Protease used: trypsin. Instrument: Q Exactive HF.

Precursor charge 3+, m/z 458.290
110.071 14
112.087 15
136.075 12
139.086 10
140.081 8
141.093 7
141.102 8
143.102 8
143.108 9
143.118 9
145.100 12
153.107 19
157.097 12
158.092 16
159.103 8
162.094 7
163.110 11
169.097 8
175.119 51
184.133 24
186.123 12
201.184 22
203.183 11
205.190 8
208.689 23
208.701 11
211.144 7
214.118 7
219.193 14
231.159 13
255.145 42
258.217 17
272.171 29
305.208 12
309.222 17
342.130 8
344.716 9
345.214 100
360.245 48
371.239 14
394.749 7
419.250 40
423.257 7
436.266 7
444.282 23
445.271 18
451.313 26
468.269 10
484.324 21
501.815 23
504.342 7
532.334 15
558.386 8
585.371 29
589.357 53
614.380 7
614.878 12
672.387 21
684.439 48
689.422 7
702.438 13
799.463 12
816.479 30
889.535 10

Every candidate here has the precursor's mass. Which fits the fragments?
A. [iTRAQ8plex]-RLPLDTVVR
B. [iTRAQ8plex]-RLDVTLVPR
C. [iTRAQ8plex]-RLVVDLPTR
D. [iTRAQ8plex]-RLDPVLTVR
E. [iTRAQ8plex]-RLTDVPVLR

Best fit: B

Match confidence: 99%
Labelled peaks: y1+ = 175.119, y2+ = 272.171, y3+ = 371.239, y3++ = 186.123, y4+ = 484.324, y5+ = 585.371, y6+ = 684.439, y7+ = 799.463, b1++ = 231.159, b3+ = 689.422, b3++ = 345.214, b4++ = 394.749, b5+ = 889.535, b5++ = 445.271, b6++ = 501.815, y1-NH3+ = 158.092, y2-NH3+ = 255.145, b5-H2O++ = 436.266, imm. R-NH3 = 112.087